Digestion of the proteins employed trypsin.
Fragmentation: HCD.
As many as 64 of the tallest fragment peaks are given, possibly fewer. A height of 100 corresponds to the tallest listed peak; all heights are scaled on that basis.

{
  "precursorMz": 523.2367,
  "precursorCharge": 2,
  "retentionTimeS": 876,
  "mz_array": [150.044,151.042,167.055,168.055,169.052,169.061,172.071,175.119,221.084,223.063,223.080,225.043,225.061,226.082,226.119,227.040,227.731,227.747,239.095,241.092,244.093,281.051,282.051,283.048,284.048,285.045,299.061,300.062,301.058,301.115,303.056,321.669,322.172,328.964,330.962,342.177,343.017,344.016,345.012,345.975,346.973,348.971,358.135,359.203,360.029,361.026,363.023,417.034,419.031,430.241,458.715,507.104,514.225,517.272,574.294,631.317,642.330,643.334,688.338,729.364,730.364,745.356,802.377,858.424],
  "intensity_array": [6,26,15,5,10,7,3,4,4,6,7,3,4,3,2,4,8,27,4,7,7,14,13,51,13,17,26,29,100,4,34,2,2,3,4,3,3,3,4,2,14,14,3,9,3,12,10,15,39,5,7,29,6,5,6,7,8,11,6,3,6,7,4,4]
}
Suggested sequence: (+42.01)-SGGGGGGGSAPSR
Probability correct: 90%
PTMs: acetylation on the N-terminus
Precursor error: +0.4 ppm
Bonds covered: 10 of 12
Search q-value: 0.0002
Measured neutral mass: 1044.459 Da
Order not fixed by the main ion series: P11-S12
Interpreted peaks:
169.061 b2-H2O
175.119 y1
226.082 b3-H2O
244.093 b3
301.115 b4
342.177 y3-NH3
358.135 b5
359.203 y3
430.241 y4
458.715 y12++
517.272 y5
574.294 y6
631.317 y7
688.338 y8
745.356 y9
802.377 y10